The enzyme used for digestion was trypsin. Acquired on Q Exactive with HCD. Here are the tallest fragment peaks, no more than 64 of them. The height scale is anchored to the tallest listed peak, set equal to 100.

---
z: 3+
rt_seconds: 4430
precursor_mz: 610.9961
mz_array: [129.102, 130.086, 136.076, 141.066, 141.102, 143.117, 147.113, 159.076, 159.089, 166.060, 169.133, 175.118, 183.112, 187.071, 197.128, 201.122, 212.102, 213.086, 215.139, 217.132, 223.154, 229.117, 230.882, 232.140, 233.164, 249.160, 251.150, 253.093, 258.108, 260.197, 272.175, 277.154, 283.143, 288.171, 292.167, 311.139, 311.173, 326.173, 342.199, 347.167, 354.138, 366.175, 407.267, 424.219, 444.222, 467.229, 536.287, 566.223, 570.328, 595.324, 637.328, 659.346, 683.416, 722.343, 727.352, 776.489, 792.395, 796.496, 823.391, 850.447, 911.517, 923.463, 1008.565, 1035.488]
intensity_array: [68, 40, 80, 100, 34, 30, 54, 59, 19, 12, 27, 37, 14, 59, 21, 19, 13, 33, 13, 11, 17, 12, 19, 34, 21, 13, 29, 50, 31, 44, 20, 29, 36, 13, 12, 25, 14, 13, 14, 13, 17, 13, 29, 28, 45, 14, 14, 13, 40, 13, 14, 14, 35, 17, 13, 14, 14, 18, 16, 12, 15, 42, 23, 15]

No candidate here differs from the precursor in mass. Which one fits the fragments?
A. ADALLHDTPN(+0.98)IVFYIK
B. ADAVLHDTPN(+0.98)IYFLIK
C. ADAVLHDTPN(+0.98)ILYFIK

Choice C (ADAVLHDTPN(+0.98)ILYFIK). Matched b and y ions per candidate: 6 for A, 11 for B and 13 for C.

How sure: high, 85%
Peak assignments:
y1 +K: 147.113
y2 +I: 260.197
y3 +F: 407.267
y4 +Y: 570.328
y5 +L: 683.416
y6 +I: 796.496
y7 +N(+0.98): 911.517
y8 +P: 1008.565
b2 +AD: 187.071
b3 +A: 258.108
b7: 722.343
b8 +T: 823.391
b10 +PN(+0.98): 1035.488
y1-18: 129.102
y1-17: 130.086
y4-17(2+): 277.154
a2: 159.076
int. PN(+0.98)I: 326.173
int. N(+0.98)IL: 342.199
int. HDT: 354.138
int. LHD: 366.175
int. LYF: 424.219
imm. Y: 136.076